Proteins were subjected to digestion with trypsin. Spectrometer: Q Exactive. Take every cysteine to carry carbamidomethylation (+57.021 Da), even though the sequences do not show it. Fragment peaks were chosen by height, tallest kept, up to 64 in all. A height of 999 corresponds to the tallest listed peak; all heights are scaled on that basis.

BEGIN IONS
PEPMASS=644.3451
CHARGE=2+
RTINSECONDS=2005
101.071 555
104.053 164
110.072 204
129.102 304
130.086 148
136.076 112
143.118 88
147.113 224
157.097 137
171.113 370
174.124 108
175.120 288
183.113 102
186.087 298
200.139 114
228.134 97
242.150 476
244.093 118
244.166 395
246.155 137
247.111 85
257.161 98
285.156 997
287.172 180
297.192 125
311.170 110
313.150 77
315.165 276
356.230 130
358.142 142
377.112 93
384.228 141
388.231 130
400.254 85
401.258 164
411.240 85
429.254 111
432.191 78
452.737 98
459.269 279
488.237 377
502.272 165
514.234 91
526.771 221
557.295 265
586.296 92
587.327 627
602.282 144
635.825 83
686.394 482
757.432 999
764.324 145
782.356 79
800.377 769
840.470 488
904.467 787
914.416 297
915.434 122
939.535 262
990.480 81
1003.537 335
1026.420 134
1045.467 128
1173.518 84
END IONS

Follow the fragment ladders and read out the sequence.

Precursor m/z 644.3451, charge 2+, neutral mass 1286.676 Da.

The y series goes from the C-terminus, and its starting value is water plus a proton (19.018):
y1 175.120: +156.102 = R
y3 388.231: +213.111 = possibly G + R, or N + V (order not shown)
y4 459.269: +71.038 = A
y5 587.327: +128.058 = Q
y6 686.394: +99.067 = V
y7 757.432: +71.038 = A
y8 904.467: +147.035 = M(+15.99)
y9 1003.537: +99.070 = V
Remaining mass between the last y ion and MH+: 284.15 = possibly F + H, or Q + R (order not shown)

In the b series, reading runs from the N-terminus and begins at a proton (1.007):
b 157.097: +156.090 = possibly R, or G + V (order not shown)
b 285.156: +128.059 = Q
b 384.228: +99.072 = V

Reading, N- to C-terminus: (156.090 Da)QVM[Oxidation]AVQA(213.111 Da)R (unresolved stretches are given as masses).

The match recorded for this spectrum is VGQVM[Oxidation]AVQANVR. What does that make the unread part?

156.090 = VG (calculated 156.090)
213.111 = NV (calculated 213.111)
Whole peptide: calculated 1286.677 Da, measured 1286.676.

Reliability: confident, 99%
Interpreted peaks:
101.071  Q immonium
104.053  M immonium
129.102  a2
143.118  internal AV-CO
157.097  b2
171.113  internal AV
175.120  y1
186.087  internal GQ
200.139  internal QV-CO
228.134  internal QV
247.111  internal VM[Oxidation]
257.161  a3
285.156  b3
356.230  a4
384.228  b4
388.231  y3
432.191  internal GQVM[Oxidation]
452.737  y8^2
459.269  y4
502.272  y9^2
514.234  b5-NH3
586.296  y11-NH3^2
587.327  y5
686.394  y6
757.432  y7
840.470  y8-CH4SO
904.467  y8
939.535  y9-CH4SO
1003.537  y9